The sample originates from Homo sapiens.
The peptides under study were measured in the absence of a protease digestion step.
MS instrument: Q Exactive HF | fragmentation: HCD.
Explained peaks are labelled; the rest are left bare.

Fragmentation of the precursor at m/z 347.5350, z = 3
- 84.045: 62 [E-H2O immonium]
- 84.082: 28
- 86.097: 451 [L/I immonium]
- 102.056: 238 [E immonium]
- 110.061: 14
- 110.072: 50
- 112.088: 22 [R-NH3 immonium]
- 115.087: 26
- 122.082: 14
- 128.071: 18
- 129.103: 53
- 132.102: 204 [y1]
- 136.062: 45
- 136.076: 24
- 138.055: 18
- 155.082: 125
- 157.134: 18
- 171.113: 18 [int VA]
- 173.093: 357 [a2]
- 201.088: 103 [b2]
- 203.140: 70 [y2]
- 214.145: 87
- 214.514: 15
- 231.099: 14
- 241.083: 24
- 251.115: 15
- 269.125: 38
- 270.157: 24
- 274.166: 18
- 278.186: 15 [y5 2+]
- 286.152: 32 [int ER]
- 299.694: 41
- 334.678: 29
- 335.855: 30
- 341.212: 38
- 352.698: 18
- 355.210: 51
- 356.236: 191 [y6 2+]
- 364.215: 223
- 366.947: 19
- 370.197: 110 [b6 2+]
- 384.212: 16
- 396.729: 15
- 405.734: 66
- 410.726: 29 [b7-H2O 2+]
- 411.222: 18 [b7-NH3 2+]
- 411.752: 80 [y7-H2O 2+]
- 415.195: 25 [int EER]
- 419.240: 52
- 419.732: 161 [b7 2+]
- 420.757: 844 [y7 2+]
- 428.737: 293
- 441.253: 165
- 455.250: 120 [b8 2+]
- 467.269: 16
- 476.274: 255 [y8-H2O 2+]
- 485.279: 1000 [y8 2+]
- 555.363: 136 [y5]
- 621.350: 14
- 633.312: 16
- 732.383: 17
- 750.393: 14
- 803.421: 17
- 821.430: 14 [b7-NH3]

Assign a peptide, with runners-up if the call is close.
AEERPRVAL
Estimated confidence: high

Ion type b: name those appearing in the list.
b2, b6, b7 and b8.

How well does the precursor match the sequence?
That is an error of +5.5 ppm, since the calculated m/z is 347.5331.